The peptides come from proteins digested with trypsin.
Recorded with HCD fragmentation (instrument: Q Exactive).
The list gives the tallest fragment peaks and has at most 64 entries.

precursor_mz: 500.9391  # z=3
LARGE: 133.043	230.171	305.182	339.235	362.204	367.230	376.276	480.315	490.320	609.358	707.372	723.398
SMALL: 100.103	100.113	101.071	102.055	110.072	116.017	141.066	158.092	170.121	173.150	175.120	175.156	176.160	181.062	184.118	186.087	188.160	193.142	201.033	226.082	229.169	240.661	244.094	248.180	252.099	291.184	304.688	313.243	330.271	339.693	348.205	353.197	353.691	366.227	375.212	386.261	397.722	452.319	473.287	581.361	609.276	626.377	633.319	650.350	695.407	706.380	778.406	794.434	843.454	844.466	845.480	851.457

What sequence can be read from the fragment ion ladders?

The precursor, m/z 500.9391 with charge state 3+, has neutral mass 1499.795 Da.

Reading from the C-terminal end, the y series starts at water plus a proton (19.018):
y1 376.276: +357.258 = K(+229.16)
y2 490.320: +114.044 = N
y3 650.350: +160.030 = C(+57.02)
y4 707.372: +57.022 = G
y5 778.406: +71.034 = A
Step from the final y ion to the whole peptide (MH+): 722.40 = an unassigned stretch

b ions, from the N-terminus, starting at a proton (1.007):
b1 367.230: +366.223 = H with the terminal +229.16
b2 480.315: +113.085 = L/I
b3 609.358: +129.043 = E
b4 723.398: +114.040 = N
b5 794.434: +71.036 = A
b6 851.457: +57.023 = G
Last b -> MH+ - H2O (whole peptide): 631.34 = an unassigned stretch

The match is the peptide [TMT6plex]-HLENAGC[Carbamidomethyl]NK[TMT6plex]. Its calculated mass is 1499.792 Da. The steps do not tell L from I, so the letters chosen there are not shown by the ladders.

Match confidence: confident, 99%
Interpreted peaks:
immonium E: 102.055
immonium H: 110.072
immonium C(cam): 133.043
int(NA-CO): 158.092
b1^2: 184.118
int(NA): 186.087
int(EN-H2O): 226.082
tag ion: 230.171
b2^2: 240.661
int(EN): 244.094
b3^2: 305.182
a1: 339.235
b4-H2O^2: 353.197
b4-NH3^2: 353.691
b4^2: 362.204
b1: 367.230
y1: 376.276
b5^2: 397.722
a2: 452.319
b2: 480.315
y2: 490.320
a3: 581.361
b3: 609.358
y3-NH3: 633.319
y3: 650.350
a4: 695.407
b4-NH3: 706.380
y4: 707.372
b4: 723.398
y5: 778.406
b5: 794.434
b6: 851.457